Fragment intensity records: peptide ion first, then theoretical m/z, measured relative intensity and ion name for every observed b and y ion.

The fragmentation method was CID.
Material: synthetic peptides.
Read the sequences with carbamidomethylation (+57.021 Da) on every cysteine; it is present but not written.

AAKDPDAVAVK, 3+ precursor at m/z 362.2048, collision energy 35
136.092|1 = b(3) 2+
143.081|16 = b(2)
147.113|5 = y(1)
159.113|1 = y(3) 2+
193.605|1 = b(4) 2+
208.647|11 = y(4) 2+
242.132|2 = b(5) 2+
244.166|9 = y(5) 2+
246.181|7 = y(2)
271.176|2 = b(3)
299.645|32 = b(6) 2+
301.679|1 = y(6) 2+
317.218|100 = y(3)
335.164|36 = b(7) 2+
350.205|14 = y(7) 2+
384.698|18 = b(8) 2+
386.203|8 = b(4)
407.719|1 = y(8) 2+
416.287|33 = y(4)
420.217|7 = b(9) 2+
469.751|3 = b(10) 2+
471.766|61 = y(9) 2+
483.256|2 = b(5)
487.324|28 = y(5)
507.285|24 = y(10) 2+
598.283|14 = b(6)
602.351|1 = y(6)
669.320|19 = b(7)
699.404|1 = y(7)
768.389|1 = b(8)
814.430|1 = y(8)
839.426|1 = b(9)

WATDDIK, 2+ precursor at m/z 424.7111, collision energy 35
147.113|13 = y(1)
258.124|36 = b(2)
260.197|89 = y(2)
296.153|1 = y(5) 2+
331.671|1 = y(6) 2+
359.171|5 = b(3)
375.224|5 = y(3)
474.198|3 = b(4)
490.251|7 = y(4)
589.225|63 = b(5)
591.298|100 = y(5)
662.336|30 = y(6)
702.309|2 = b(6)

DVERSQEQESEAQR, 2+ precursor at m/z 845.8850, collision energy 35
303.178|1 = y(2)
344.145|1 = b(3)
374.215|13 = y(3)
422.693|1 = b(7) 2+
500.246|4 = b(4)
503.257|3 = y(4)
552.749|1 = y(9) 2+
587.278|3 = b(5)
590.289|24 = y(5)
594.760|1 = b(10) 2+
596.265|1 = y(10) 2+
674.316|20 = y(11) 2+
715.337|7 = b(6)
719.332|6 = y(6)
738.837|2 = y(12) 2+
788.372|100 = y(13) 2+
847.390|1 = y(7)
972.438|5 = b(8)
976.433|10 = y(8)
1101.481|14 = b(9)
1104.492|4 = y(9)
1188.513|2 = b(10)
1191.524|14 = y(10)
1317.555|15 = b(11)
1388.592|7 = b(12)
1516.651|6 = b(13)

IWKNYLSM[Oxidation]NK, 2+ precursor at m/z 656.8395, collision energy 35
261.156|5 = y(2)
300.171|26 = b(2)
353.190|2 = b(5) 2+
386.189|1 = y(6) 2+
408.191|6 = y(3)
428.266|7 = b(3)
443.210|2 = y(7) 2+
453.248|1 = b(7) 2+
495.223|32 = y(4)
507.258|59 = y(8) 2+
542.309|20 = b(4)
583.787|6 = b(9) 2+
600.298|80 = y(9) 2+
608.307|26 = y(5)
705.372|14 = b(5)
771.371|27 = y(6)
818.456|26 = b(6)
885.413|100 = y(7)
905.488|5 = b(7)
1013.508|68 = y(8)
1052.523|5 = b(8)
1166.566|7 = b(9)
1199.588|2 = y(9)

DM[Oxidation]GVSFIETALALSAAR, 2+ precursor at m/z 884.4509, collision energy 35
246.156|1 = y(2)
263.070|4 = b(2)
317.193|11 = y(3)
320.091|7 = b(3)
404.225|55 = y(4)
419.159|19 = b(4)
437.261|1 = y(9) 2+
506.192|6 = b(5)
517.309|39 = y(5)
558.325|1 = y(11) 2+
588.346|62 = y(6)
653.260|15 = b(6)
675.375|1 = y(13) 2+
701.430|50 = y(7)
724.909|1 = y(14) 2+
753.420|3 = y(15) 2+
766.344|29 = b(7)
772.468|28 = y(8)
873.515|36 = y(9)
895.387|5 = b(8)
996.434|11 = b(9)
1002.558|83 = y(10)
1067.471|19 = b(10)
1115.642|60 = y(11)
1180.555|33 = b(11)
1251.593|29 = b(12)
1262.710|32 = y(12)
1349.742|100 = y(13)
1364.677|38 = b(13)
1448.811|2 = y(14)
1451.709|12 = b(14)
1505.832|12 = y(15)
1522.746|1 = b(15)
1593.783|4 = b(16)

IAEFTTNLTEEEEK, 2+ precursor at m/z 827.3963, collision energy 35
276.155|6 = y(2)
314.171|13 = b(3)
405.198|12 = y(3)
439.211|1 = y(7) 2+
461.239|15 = b(4)
496.233|1 = y(8) 2+
534.241|37 = y(4)
546.756|1 = y(9) 2+
562.287|10 = b(5)
597.280|3 = y(10) 2+
663.283|42 = y(5)
663.335|42 = b(6)
670.814|9 = y(11) 2+
735.336|41 = y(12) 2+
764.331|100 = y(6)
770.854|11 = y(13) 2+
777.378|12 = b(7)
877.415|38 = y(7)
890.462|24 = b(8)
991.458|73 = y(8)
991.509|73 = b(9)
1092.505|84 = y(9)
1120.552|15 = b(10)
1193.553|87 = y(10)
1249.595|12 = b(11)
1340.622|49 = y(11)
1378.637|7 = b(12)
1469.664|14 = y(12)
1507.680|8 = b(13)
1540.701|2 = y(13)

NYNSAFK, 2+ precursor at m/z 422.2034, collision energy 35
147.113|10 = y(1)
278.114|37 = b(2)
294.181|9 = y(2)
365.182|13 = y(6) 2+
365.218|13 = y(3)
392.156|4 = b(3)
452.250|13 = y(4)
479.188|1 = b(4)
550.226|3 = b(5)
566.293|100 = y(5)
697.294|8 = b(6)
729.357|10 = y(6)

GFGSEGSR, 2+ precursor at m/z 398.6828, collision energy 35
175.119|3 = y(1)
205.097|31 = b(2)
262.119|8 = b(3)
262.151|8 = y(2)
268.127|1 = y(5) 2+
296.638|4 = y(6) 2+
319.172|16 = y(3)
349.151|10 = b(4)
370.172|64 = y(7) 2+
448.215|14 = y(4)
478.193|7 = b(5)
535.215|12 = b(6)
535.247|12 = y(5)
592.269|100 = y(6)
622.247|1 = b(7)
739.337|3 = y(7)

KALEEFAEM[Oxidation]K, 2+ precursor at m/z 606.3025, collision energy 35
200.139|7 = b(2)
286.158|1 = b(5) 2+
294.148|57 = y(2)
313.223|8 = b(3)
321.152|1 = y(5) 2+
395.211|1 = b(7) 2+
423.191|8 = y(3)
442.266|13 = b(4)
450.194|1 = y(7) 2+
494.228|17 = y(4)
506.736|1 = y(8) 2+
533.250|1 = b(9) 2+
542.255|3 = y(9) 2+
571.309|19 = b(5)
641.296|36 = y(5)
718.377|16 = b(6)
770.339|37 = y(6)
789.414|24 = b(7)
899.382|42 = y(7)
918.457|99 = b(8)
1012.466|66 = y(8)
1065.492|27 = b(9)
1083.503|100 = y(9)

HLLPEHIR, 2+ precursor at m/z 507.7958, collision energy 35
175.119|12 = y(1)
231.147|2 = b(4) 2+
251.150|60 = b(2)
288.203|1 = y(2)
326.182|3 = y(5) 2+
364.198|20 = b(6) 2+
364.234|20 = b(3)
420.740|4 = b(7) 2+
425.262|6 = y(3)
439.266|4 = y(7) 2+
461.287|1 = b(4)
554.305|2 = y(4)
590.330|3 = b(5)
651.357|83 = y(5)
727.389|4 = b(6)
764.441|100 = y(6)
840.473|18 = b(7)
877.525|14 = y(7)